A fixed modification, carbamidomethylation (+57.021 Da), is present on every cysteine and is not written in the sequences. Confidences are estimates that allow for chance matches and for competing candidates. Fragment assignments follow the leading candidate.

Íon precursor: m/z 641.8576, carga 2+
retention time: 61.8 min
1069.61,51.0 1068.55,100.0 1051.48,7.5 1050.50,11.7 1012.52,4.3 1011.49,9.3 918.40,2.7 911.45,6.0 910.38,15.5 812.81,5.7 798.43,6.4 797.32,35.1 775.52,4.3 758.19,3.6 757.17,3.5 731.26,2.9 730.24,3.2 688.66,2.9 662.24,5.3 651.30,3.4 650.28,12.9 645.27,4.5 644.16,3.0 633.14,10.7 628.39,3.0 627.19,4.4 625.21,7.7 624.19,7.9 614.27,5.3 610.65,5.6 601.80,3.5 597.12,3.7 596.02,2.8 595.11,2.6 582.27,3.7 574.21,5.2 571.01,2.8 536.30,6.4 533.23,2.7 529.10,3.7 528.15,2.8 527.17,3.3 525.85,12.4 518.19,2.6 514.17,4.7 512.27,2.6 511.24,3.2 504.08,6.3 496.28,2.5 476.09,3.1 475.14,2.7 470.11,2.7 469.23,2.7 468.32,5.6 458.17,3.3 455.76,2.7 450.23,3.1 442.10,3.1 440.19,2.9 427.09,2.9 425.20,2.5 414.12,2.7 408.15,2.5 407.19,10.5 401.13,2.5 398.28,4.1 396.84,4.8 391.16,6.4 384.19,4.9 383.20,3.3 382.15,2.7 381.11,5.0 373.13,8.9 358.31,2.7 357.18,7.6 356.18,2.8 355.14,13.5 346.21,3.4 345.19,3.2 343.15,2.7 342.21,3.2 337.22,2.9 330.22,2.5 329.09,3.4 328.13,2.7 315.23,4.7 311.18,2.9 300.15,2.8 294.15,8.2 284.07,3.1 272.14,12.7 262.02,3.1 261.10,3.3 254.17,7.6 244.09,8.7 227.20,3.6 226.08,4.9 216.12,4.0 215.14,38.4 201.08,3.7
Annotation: y(2) +FK at 294.15, y(3) +L at 407.19, y(4) +E at 536.30, y(5) +N at 650.28, y(6) +F at 797.32, y(7) +I at 910.38, y(8) +T at 1011.49, y(9) +G at 1068.55, b(2) +TI at 215.14, b(3) +G at 272.14, b(4) +T at 373.13, y(4)-H2O at 518.19, y(9)-H2O at 1050.50, y(9)-H2O^2+ at 525.85, b(3)-H2O at 254.17, b(4)-H2O at 355.14, b(5)-H2O at 468.32, a(3) at 244.09, a(4) at 345.19, b(4)-H2O M+1 at 356.18, y(3) M+1 at 408.15, y(5) M+1 at 651.30, y(6) M+1 at 798.43, y(7) M+1 at 911.45, y(8) M+1 at 1012.52, y(9) M+1 at 1069.61
Possible sequences: {"TIGTIFNELFK": "99%"}
PTMs: none; Molecular formula: C61H95N13O17; Monoisotopic mass: 1281.6969 Da; Backbone bonds with an ion: 8 of 10; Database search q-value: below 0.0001; Species: Bacillus subtilis; Precursor neutral mass: 1281.701 Da; Order not shown by the fragments: T1-I2, F10-K11

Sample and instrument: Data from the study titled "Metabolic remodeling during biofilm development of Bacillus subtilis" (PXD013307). The sample originates from Bacillus subtilis subsp. subtilis NCIB 3610 = ATCC 6051 = DSM 10. Experimental condition: strain: NCIB 3610; material: pellicle biofilm cells; time: 28 h. Digest: trypsin. The data were collected using HCD fragmentation. Low-resolution MS/MS; allow 0.5 m/z on fragment masses.